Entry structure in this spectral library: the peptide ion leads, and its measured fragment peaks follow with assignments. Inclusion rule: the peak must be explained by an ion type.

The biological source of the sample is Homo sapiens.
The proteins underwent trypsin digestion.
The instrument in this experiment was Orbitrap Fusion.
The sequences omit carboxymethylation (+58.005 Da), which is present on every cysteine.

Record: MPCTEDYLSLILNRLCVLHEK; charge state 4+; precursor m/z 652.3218
173.13 | 8 int. LS-CO
201.12 | 4 int. LS
258.14 | 4 y2-H2O+
259.08 | 3 int. PC
276.15 | 5 y2+
360.12 | 3 int. PCT
413.21 | 10 y3+
465.93 | 4 y11+++
489.17 | 6 int. PCTE
503.62 | 3 y12+++
526.30 | 5 y4+
585.31 | 13 y9++
604.19 | 12 int. PCTED
641.85 | 65 y10++
698.39 | 73 y11++
717.22 | 4 b6-H2O+
735.23 | 32 b6+
754.93 | 37 y12++
767.26 | 5 int. PCTEDY
786.37 | 3 y6+
789.44 | 8 y13-H2O++
789.94 | 10 y13-NH3++
798.45 | 100 y13++
854.99 | 13 y14++
870.30 | 7 a7+
898.29 | 31 b7+
899.46 | 3 y7+
1011.38 | 5 b8+
1080.40 | 17 b9-H2O+
1193.49 | 3 b10-H2O+
Assignment confidence: 99%

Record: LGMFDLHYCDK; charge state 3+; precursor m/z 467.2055
129.10 | 14 y1-H2O+
130.08 | 13 y1-NH3+
143.12 | 13 a2+
147.11 | 20 y1+
161.07 | 41 int. GM-CO
171.11 | 21 b2+
189.07 | 18 int. GM
235.11 | 5 int. FD-CO
244.13 | 4 y2-H2O+
251.12 | 26 int. MF-CO
251.15 | 12 int. LH
262.14 | 19 y2+
263.10 | 16 int. FD
273.13 | 5 int. HY-CO
279.11 | 5 int. MF
301.13 | 11 int. HY
336.14 | 5 int. GMF
362.14 | 18 y5++
366.18 | 10 int. DLH
394.14 | 14 int. MFD
414.21 | 6 int. LHY
418.68 | 30 y6++
423.15 | 27 y3+
440.11 | 4 int. YCD
451.16 | 13 int. GMFD
476.20 | 18 y7++
513.24 | 11 int. FDLH
529.24 | 7 int. DLHY
540.72 | 5 y8-H2O++
549.73 | 100 y8++
577.17 | 12 int. HYCD
586.22 | 79 y4+
615.25 | 29 y9++
634.75 | 5 y10-H2O++
643.76 | 64 y10++
705.26 | 7 y5-H2O+
723.28 | 74 y5+
818.35 | 4 y6-H2O+
836.36 | 48 y6+
933.38 | 6 y7-H2O+
934.37 | 4 y7-NH3+
951.39 | 77 y7+
1080.44 | 6 y8-H2O+
1098.45 | 75 y8+
Assignment confidence: 99%

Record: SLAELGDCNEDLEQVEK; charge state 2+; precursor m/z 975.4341
173.13 | 16 a2+
201.09 | 24 int. AE
201.12 | 28 b2+
272.16 | 16 b3+
401.20 | 28 b4+
503.29 | 15 y4+
632.32 | 15 y5+
775.34 | 16 y13++
1264.55 | 17 y10+
1379.56 | 21 y11+
1436.58 | 100 y12+
1549.65 | 42 y13+
Assignment confidence: 99%

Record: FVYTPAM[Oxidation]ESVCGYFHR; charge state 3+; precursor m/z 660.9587
169.10 | 5 int. PA
175.12 | 8 y1+
219.15 | 79 a2+
237.12 | 10 int. YT-CO
247.14 | 25 b2+
263.14 | 2 int. VY
265.12 | 9 int. YT
277.09 | 3 int. M[Oxidation]E
312.18 | 6 y2+
316.13 | 8 int. PAM[Oxidation]
410.21 | 4 b3+
420.68 | 3 y6++
433.21 | 2 int. YTPA
445.17 | 9 int. PAM[Oxidation]E
459.24 | 10 y3+
511.26 | 3 b4+
532.21 | 4 int. PAM[Oxidation]ES
619.77 | 2 y10-CH4SO++
622.31 | 4 y4+
631.28 | 2 int. PAM[Oxidation]ESV
651.76 | 8 y10++
655.29 | 3 precursor-NH3+++
679.33 | 16 y5+
687.28 | 5 y11++
703.81 | 32 y12-CH4SO++
726.80 | 6 y12-H2O++
735.81 | 100 y12++
754.33 | 7 y13-CH4SO++
786.33 | 18 y13++
835.86 | 2 y14-CH4SO++
840.34 | 42 y6+
858.86 | 7 y14-H2O++
867.86 | 11 y14++
939.41 | 14 y7+
1026.44 | 21 y8+
1137.47 | 2 y9-H2O+
1155.48 | 17 y9+
1238.52 | 6 y10-CH4SO+
1309.55 | 3 y11-CH4SO+
1373.55 | 5 y11+
1406.61 | 4 y12-CH4SO+
1470.60 | 8 y12+
Assignment confidence: 99%